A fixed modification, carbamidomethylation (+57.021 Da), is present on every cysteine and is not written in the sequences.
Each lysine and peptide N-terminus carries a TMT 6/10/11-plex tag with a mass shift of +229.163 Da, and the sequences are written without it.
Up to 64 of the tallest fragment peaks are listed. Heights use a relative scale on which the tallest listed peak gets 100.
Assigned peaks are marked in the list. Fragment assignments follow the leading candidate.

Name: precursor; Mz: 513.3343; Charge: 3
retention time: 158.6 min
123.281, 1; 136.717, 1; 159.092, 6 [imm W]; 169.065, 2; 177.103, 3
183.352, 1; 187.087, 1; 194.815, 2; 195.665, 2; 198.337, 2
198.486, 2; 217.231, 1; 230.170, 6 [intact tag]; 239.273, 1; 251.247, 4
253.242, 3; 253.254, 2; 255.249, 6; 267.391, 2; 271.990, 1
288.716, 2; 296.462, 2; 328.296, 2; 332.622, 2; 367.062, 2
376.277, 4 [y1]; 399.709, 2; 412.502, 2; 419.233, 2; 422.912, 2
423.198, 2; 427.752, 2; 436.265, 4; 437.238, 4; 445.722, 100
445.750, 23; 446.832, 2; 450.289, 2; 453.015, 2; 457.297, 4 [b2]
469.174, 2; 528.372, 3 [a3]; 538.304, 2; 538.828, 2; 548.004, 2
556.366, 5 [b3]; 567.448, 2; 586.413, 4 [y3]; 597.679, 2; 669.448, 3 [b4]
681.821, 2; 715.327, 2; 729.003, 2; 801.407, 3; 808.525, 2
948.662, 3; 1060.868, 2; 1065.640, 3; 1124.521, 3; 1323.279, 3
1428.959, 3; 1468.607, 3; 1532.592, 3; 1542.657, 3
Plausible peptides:
1) INVLWPPLK, 90%
Theoretical neutral mass: 1536.9798 Da | Precursor error: +0.8 ppm | Bond coverage: 5 of 8 | Source protein: Formimidoyltransferase-cyclodeaminase (A0A3Q2GP33) | Position in protein: 457-465 | Residues the ladder does not order: I1-N2, W5-P6, P7-L8

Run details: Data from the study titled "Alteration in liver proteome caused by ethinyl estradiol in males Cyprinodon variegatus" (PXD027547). Material from Cyprinodon variegatus was analysed. Recorded for this sample: run type: fraction series; material: liver; sex: male; TMT mix: 5 ethinyl estradiol 100 ng/L pools and 5 solvent control (DMSO) pools; time: 7 days exposure. The proteins underwent trypsin digestion. Instrument of acquisition: LTQ Orbitrap Elite.